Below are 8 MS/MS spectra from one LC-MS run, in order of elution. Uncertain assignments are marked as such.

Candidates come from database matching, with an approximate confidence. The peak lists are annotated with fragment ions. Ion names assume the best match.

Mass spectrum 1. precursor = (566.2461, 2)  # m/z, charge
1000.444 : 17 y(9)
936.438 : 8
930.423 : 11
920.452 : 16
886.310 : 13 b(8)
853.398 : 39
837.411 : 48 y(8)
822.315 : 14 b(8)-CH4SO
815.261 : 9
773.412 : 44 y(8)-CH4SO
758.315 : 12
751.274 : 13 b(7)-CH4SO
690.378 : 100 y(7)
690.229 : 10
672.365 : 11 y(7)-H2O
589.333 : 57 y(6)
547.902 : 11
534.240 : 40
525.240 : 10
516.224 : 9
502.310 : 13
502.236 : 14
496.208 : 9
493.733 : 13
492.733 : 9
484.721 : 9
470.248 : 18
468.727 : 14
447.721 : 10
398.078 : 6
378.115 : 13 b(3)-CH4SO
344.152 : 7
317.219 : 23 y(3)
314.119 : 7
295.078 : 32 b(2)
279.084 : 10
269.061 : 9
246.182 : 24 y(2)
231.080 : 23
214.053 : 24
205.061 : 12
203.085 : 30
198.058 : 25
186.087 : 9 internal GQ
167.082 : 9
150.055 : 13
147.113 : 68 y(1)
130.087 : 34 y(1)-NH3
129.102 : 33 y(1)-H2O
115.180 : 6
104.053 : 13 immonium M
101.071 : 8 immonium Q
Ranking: {"MM[Dioxidation]M[Oxidation]TSGQAVK": "70%", "M[Dioxidation]MM[Oxidation]TSGQAVK": "20%"}
These differ only in where the modification sits.

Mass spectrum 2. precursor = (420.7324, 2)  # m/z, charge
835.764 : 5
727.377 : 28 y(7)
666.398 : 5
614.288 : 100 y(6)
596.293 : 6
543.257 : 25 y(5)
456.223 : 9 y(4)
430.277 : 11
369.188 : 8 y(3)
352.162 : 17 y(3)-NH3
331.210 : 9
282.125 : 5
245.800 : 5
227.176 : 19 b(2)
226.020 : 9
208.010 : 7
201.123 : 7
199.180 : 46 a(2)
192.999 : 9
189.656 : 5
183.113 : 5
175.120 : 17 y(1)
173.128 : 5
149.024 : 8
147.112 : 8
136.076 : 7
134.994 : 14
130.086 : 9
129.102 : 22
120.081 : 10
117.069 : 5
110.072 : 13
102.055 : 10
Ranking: {"ILASSPN[Ammonia-loss]R": "75%"}

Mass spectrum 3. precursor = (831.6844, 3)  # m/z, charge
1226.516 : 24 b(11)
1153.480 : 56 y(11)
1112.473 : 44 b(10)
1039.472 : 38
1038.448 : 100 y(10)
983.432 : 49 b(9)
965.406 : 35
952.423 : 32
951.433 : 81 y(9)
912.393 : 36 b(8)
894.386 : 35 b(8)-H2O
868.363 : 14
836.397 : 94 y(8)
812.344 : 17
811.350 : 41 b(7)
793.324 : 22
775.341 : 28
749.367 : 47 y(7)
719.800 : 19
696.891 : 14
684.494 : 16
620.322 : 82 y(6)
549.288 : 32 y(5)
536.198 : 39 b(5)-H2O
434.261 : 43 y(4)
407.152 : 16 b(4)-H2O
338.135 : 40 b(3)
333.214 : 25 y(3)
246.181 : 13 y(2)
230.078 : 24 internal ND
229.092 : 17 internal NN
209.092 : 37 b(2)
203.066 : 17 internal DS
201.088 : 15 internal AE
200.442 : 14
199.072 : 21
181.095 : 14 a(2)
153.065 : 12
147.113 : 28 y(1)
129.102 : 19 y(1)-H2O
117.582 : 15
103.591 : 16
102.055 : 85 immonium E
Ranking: {"[Glu->pyro-Glu]-EPESEKETAENNDSDSEADTSVK": "75%"}

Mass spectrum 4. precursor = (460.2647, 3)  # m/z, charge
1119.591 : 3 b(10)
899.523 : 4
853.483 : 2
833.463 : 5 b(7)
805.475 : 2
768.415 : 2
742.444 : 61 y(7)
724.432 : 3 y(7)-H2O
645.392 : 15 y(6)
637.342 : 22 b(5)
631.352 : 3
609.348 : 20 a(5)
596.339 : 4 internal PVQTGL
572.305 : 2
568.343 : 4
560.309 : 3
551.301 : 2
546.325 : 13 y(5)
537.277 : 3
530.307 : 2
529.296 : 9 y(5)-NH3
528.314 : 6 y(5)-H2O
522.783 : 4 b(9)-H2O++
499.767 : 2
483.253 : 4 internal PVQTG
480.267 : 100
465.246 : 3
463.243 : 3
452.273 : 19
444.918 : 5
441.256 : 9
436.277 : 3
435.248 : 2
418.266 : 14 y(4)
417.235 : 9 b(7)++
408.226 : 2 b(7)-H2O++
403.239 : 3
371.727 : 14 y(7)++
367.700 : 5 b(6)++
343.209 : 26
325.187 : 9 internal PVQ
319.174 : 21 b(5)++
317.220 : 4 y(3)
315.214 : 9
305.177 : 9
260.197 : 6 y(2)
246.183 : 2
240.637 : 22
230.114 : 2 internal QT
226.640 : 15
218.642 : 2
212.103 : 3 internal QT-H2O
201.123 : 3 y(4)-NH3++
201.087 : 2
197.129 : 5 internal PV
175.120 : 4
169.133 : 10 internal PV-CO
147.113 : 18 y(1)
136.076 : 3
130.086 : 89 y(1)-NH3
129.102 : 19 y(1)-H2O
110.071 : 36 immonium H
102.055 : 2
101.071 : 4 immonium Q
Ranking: {"R[Methyl]SVHE[Methyl]PVQTGLK": "65%"}

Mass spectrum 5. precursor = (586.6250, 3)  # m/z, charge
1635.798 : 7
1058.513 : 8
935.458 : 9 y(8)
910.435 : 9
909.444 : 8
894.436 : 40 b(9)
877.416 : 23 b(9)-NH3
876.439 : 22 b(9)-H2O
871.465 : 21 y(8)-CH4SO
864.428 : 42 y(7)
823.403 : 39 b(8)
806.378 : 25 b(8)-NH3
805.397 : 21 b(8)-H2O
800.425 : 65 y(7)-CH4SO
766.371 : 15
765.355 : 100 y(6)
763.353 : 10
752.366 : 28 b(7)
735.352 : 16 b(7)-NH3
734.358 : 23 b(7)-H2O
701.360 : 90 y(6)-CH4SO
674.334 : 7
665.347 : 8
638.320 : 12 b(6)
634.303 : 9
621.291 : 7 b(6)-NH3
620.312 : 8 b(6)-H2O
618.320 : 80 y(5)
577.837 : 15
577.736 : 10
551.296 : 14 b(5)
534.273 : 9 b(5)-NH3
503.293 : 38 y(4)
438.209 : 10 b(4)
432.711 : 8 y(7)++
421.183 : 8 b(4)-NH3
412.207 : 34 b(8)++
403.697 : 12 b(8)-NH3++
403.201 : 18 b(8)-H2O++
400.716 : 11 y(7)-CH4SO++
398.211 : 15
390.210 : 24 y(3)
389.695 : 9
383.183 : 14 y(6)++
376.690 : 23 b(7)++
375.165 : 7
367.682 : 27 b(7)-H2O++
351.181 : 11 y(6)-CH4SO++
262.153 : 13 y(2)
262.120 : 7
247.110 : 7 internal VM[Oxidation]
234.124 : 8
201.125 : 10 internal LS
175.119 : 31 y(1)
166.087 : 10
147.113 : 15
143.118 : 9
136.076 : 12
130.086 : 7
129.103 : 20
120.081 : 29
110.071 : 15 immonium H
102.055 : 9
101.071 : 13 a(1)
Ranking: {"QTHALSNAAVM[Oxidation]DLQSR": "99%"}

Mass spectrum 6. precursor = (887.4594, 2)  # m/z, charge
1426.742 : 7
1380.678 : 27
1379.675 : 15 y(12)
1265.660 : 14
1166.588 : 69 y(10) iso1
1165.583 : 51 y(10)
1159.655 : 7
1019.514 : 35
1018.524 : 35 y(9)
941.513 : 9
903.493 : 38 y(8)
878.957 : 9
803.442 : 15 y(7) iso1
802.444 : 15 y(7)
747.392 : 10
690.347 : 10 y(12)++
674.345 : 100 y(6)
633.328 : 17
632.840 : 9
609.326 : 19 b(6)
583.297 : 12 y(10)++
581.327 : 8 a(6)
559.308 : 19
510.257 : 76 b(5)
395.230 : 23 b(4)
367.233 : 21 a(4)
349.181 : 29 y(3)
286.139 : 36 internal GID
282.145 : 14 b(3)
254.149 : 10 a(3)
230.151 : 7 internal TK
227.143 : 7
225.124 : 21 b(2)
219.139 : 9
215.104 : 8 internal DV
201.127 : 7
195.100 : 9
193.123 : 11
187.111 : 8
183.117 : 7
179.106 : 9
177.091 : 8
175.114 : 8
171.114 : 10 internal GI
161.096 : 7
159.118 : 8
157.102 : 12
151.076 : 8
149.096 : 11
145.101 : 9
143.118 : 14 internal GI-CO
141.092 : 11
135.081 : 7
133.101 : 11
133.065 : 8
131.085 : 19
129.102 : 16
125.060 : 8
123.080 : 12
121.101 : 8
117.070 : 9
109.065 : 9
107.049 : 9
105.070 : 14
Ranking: {"LE[Dehydrated]GIDVFDTKPLDSSR": "90%"}

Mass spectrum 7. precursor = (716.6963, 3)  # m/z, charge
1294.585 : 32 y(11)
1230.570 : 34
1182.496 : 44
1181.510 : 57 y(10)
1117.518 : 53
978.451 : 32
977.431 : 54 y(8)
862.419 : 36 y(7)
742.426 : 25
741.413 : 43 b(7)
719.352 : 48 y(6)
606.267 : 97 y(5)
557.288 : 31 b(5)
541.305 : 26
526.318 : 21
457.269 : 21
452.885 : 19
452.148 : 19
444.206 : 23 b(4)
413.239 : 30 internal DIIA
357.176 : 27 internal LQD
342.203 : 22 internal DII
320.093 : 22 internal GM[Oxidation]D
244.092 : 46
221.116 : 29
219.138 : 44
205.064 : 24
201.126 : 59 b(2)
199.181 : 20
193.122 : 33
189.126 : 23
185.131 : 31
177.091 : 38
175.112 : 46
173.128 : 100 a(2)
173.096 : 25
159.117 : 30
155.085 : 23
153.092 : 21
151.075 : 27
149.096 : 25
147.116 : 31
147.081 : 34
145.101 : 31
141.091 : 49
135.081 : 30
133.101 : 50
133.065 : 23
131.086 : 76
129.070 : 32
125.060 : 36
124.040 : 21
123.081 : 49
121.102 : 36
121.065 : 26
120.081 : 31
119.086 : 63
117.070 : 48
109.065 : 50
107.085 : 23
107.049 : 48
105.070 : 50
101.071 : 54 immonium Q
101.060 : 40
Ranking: {"SLQDIIAILGM[Oxidation]DE[Methyl]LSEQDK": "85%", "SLQDIIAILGM[Oxidation]D[Methyl]ELSEQDK": "5%"}
These differ only in where the modification sits.

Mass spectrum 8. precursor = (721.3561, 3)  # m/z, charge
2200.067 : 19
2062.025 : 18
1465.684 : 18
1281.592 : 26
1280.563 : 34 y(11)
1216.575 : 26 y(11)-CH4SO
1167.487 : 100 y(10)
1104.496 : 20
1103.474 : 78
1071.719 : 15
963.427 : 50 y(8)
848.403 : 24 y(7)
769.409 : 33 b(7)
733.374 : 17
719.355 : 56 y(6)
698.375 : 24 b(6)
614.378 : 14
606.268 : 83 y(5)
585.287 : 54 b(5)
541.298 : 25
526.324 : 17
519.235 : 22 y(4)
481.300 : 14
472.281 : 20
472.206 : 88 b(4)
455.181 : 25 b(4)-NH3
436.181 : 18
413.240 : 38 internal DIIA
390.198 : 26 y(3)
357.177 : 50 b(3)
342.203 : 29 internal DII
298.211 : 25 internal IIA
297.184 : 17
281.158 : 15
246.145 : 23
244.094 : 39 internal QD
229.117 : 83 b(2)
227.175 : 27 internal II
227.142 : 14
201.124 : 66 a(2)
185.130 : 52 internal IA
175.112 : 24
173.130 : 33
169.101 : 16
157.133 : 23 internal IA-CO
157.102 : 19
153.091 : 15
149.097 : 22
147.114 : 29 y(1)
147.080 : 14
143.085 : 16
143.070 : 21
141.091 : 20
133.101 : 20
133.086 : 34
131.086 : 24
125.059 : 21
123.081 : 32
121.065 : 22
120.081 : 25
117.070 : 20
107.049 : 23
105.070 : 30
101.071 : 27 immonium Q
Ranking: {"[Formyl]-SLQDIIAILGM[Oxidation]DELSEQDK": "85%"}

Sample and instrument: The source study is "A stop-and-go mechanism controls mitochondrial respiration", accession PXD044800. Source organism: Saccharomyces cerevisiae. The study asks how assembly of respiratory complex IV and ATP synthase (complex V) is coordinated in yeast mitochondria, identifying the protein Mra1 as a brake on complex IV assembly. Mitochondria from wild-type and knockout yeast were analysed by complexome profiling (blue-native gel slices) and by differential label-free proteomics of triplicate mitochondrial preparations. Sample details: material: mitochondria. The enzyme used for digestion was trypsin. The instrument in this experiment was Orbitrap Exploris 480.